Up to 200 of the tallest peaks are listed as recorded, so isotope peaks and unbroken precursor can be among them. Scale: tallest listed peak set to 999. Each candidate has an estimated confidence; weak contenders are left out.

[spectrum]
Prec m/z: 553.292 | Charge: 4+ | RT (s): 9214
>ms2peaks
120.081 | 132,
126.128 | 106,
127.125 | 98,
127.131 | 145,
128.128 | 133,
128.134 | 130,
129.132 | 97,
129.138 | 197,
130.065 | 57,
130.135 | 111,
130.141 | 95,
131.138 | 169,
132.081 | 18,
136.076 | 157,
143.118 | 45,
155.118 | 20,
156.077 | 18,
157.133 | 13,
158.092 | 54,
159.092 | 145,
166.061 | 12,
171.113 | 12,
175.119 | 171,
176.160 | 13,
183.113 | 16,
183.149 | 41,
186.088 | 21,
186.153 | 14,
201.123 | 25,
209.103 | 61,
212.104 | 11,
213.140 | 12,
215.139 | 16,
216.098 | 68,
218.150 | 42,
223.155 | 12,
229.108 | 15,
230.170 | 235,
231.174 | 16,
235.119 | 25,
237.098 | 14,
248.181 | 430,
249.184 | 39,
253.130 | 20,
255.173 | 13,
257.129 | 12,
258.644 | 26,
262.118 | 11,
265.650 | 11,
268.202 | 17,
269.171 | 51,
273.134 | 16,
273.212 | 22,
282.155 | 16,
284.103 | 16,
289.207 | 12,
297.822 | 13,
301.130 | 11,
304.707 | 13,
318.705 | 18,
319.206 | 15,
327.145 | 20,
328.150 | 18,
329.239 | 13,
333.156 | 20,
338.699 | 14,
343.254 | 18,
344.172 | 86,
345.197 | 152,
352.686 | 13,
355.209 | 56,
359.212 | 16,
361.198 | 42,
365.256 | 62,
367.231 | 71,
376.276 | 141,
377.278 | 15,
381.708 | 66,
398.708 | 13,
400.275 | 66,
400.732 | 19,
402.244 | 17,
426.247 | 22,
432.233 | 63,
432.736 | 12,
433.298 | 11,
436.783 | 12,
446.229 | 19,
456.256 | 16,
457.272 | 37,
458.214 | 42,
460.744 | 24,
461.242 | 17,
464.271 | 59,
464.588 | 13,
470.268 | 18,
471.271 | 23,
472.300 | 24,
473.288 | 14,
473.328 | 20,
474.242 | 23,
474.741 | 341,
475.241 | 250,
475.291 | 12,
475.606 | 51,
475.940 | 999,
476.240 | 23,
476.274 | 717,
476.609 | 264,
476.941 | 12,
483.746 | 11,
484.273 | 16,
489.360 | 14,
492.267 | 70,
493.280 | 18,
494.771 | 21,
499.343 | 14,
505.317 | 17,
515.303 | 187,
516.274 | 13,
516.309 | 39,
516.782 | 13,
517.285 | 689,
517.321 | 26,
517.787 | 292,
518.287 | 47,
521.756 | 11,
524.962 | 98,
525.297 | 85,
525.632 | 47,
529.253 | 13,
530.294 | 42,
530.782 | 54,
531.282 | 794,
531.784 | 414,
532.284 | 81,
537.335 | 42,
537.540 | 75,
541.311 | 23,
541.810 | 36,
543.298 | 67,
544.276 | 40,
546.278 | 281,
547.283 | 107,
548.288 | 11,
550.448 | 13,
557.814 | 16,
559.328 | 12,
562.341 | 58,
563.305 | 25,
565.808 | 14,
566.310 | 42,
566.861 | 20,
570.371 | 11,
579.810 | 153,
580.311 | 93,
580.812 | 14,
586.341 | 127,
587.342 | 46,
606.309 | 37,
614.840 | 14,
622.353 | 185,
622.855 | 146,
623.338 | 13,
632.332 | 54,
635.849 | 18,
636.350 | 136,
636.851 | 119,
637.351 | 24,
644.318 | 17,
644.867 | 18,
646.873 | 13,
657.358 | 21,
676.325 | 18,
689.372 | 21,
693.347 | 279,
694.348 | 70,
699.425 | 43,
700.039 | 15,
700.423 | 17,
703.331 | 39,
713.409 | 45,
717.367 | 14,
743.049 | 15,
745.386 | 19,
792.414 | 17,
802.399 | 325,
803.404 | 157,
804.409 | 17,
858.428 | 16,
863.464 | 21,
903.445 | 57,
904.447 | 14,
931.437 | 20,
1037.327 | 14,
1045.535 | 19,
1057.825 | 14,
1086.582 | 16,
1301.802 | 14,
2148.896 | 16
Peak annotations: y1 +R at 175.119, y2 +W at 361.198, y4 +AN at 546.278, y5 +F at 693.347, y6 +V at 792.414, b1 +(tmt)-D at 345.197, b2 +F at 492.267, b3 +N at 606.309, b4++ +R at 381.708, b5++ +E at 446.229, b6++ +G at 474.741, b7++ +L at 531.282, b8++ +P at 579.810, b9++ +L at 636.350, y1-NH3 at 158.092, y2-NH3 at 344.172, y3-NH3 at 458.214, y4-NH3 at 529.253, y5-NH3 at 676.325, b4-NH3 at 745.386, a2 at 464.271, int(FAN) at 333.156, int(REGL) at 456.256, imm F at 120.081, imm W at 159.092, cleaved tag at 230.170, reporter ion at 126.128, reporter ion at 127.125, reporter ion at 127.131, reporter ion at 128.128, reporter ion at 128.134, reporter ion at 129.132, reporter ion at 129.138, reporter ion at 130.135, reporter ion at 130.141, reporter ion at 131.138, cleaved tag M+1 at 231.174, b6++ M+1 at 475.241, b7++ M+1 at 531.784, b7++ M+2 at 532.284, y4 M+1 at 547.283, y4 M+2 at 548.288, b8++ M+1 at 580.311, b8++ M+2 at 580.812, b9++ M+1 at 636.851, b9++ M+2 at 637.351, y5 M+1 at 694.348
Potential peptides:
#1 (tmt)-DFNREGLPLM(ox)VFANWR (confidence 99%)
Monoisotopic mass: 2209.1305 Da | Matched intensity: 41% | Bonds covered: 14 of 15

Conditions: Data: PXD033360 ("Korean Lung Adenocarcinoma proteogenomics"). The material is from Homo sapiens. Conditions of this sample: material: lung tissue; clinical group: never-smoker lung adenocarcinoma without EGFR or ALK alteration; extract: tryptic peptides, high-pH reversed-phase fraction, global proteome; fraction: 18. Protease for the digest: trypsin. How were the spectra acquired? On Q Exactive, using HCD.